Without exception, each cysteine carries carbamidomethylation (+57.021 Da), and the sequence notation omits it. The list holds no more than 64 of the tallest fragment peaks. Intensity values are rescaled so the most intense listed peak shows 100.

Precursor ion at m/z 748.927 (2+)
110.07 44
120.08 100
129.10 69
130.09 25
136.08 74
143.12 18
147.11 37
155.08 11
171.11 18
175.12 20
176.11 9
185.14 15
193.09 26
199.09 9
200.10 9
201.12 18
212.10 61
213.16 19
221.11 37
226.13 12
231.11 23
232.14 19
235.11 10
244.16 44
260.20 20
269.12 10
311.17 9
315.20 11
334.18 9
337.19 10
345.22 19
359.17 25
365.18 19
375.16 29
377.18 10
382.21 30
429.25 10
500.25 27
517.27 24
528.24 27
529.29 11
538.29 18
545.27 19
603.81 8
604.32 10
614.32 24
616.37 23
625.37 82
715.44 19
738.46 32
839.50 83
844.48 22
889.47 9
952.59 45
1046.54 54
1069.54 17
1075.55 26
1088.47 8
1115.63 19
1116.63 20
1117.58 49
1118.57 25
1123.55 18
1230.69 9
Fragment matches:
  147.11 y1
  244.16 y2
  315.20 y3
  429.25 y4
  625.37 y6
  738.46 y7
  839.50 y8
  952.59 y9
  1115.63 y10
  171.11 b2
  382.21 b4
  545.27 b5
  130.09 y1-NH3
  365.18 b4-NH3
  528.24 b5-NH3
  143.12 a2
  517.27 a5
  269.12 int(GPN)
  311.17 int(PVN)
  375.16 int(PNY)
  136.08 Y immonium
  1116.63 y10 13C
Proposed sequence: LGPNYLTLPVNAPK
Chance of being right: 99%
Calculated monoisotopic mass: 1495.8399 Da
Intensity explained: 41%
Neutral mass: 1495.839 Da

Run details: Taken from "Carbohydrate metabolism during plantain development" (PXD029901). The biological source of the sample is Musa AAB Group. Recorded for this sample: material: fruit pulp; extract: phenol extraction, ammonium acetate precipitation, tryptic digest. The protein sample was treated with trypsin for digestion. The instrument used was Q Exactive.